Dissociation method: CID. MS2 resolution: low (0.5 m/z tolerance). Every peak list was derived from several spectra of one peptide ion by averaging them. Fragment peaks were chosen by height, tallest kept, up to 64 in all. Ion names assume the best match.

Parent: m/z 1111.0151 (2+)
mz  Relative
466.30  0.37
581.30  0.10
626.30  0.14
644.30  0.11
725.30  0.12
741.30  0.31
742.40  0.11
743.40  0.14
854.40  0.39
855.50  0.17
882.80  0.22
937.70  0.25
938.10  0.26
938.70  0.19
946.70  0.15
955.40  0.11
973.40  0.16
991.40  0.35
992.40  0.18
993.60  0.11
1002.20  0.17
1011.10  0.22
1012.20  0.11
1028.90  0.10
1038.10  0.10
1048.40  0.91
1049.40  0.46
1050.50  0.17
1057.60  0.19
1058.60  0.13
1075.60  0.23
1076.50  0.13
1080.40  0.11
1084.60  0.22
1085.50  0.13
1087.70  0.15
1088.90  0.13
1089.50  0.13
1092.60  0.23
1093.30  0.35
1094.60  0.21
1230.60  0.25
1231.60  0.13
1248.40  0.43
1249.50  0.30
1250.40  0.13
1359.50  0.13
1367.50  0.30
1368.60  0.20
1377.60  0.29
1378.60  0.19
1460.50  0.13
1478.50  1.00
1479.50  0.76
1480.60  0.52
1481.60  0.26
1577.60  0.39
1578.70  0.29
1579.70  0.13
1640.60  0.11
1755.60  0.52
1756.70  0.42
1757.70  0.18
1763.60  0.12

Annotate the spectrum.
y4 466.30; y5 +D 581.30; y6 +C[+57.0215] 741.30; y7 +L 854.40; y8 +H 991.40; y9 +G 1048.40; y11 +EA 1248.40; y12 +E 1377.60; y13 +T 1478.50; y14 +V 1577.60; y15 +W 1763.60; y16^2 +Q 946.70; y17^2 +E 1011.10; b5 644.30; b6 +V 743.40; b8 +TE 973.40; b11 +EAG 1230.60; b12 +H 1367.50; b14 +LC[+57.0215] 1640.60; b15 +D 1755.60; b18^2 +TFA 1038.10; y12-H2O 1359.50; y13-H2O 1460.50; b5-H2O 626.30; b6-H2O 725.30; b8-H2O 955.40; y6 M+1 742.40; y7 M+1 855.50; y8 M+1 992.40; y9 M+1 1049.40; b11 M+1 1231.60; y11 M+1 1249.50; b12 M+1 1368.60; y12 M+1 1378.60; y13 M+1 1479.50; y14 M+1 1578.70; b15 M+1 1756.70

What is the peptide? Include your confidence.
1. SLEQWVTEEAGHLC[+57.0215]DTFAK, near certain, 99%

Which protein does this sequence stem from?
Cytochrome P450 2D26 (Cyp2d26, P10634), residues 151 to 169.